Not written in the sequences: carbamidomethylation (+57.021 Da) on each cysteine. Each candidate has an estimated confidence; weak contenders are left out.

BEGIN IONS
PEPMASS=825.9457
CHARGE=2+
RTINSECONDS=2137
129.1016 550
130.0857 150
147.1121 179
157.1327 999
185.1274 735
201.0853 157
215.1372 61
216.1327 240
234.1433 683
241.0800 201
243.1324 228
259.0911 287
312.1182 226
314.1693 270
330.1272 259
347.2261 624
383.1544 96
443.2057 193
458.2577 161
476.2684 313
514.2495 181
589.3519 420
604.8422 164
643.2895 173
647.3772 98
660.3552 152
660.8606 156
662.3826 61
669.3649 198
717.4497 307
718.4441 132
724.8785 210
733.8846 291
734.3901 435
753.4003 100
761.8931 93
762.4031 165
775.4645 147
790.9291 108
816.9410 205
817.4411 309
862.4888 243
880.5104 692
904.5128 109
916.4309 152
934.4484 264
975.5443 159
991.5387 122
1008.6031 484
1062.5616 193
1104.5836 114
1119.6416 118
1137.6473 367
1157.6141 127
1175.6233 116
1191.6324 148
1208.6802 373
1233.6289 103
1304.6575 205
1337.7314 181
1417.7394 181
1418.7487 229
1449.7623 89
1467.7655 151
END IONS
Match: ALEEAEKYKLELSK
Match probability: 99%
Alternatives: n/a
Mods: none
Formula: C74H123N17O25
Theoretical neutral mass: 1649.8876 Da
Cleavages seen: 12 of 13
Source protein: Testis-expressed protein 9 (TEX9, Q8N6V9)
Residues: 302-315
Species: Homo sapiens
Residues whose order the peaks leave open: A1-L2
Peak identities: 129.10 [y1-18]; 130.09 [y1-17]; 147.11 [y1]; 157.13 [a2]; 185.13 [b2]; 201.09 [int EA]; 215.14 [int LE-28]; 216.13 [y2-18]; 234.14 [y2]; 241.08 [int EE-18]; 243.13 [int LE]; 259.09 [int EE]; 312.12 [int EEA-18]; 314.17 [b3]; 330.13 [int EEA]; 347.23 [y3]; 443.21 [b4]; 458.26 [y4-18]; 476.27 [y4]; 514.25 [b5]; 589.35 [y5]; 604.84 [y10(2+)]; 643.29 [b6]; 660.36 [y11-18(2+)]; 660.86 [y11-17(2+)]; 669.36 [y11(2+)]; 717.45 [y6]; 724.88 [y12-18(2+)]; 733.88 [y12(2+)]; 734.39 [y12(2+) iso1]; 816.94 [prec-18(2+)]; 817.44 [prec-17(2+)]; 862.49 [y7-18]; 880.51 [y7]; 916.43 [b8-18]; 934.45 [b8]; 1008.60 [y8]; 1119.64 [y9-18]; 1137.65 [y9]; 1157.61 [b10-18]; 1175.62 [b10]; 1208.68 [y10]; 1304.66 [b11]; 1337.73 [y11]; 1417.74 [b12]; 1418.75 [b12 iso1]

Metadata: The origin of the sample is Homo sapiens. Protein cleavage by trypsin. The spectra were recorded with HCD fragmentation.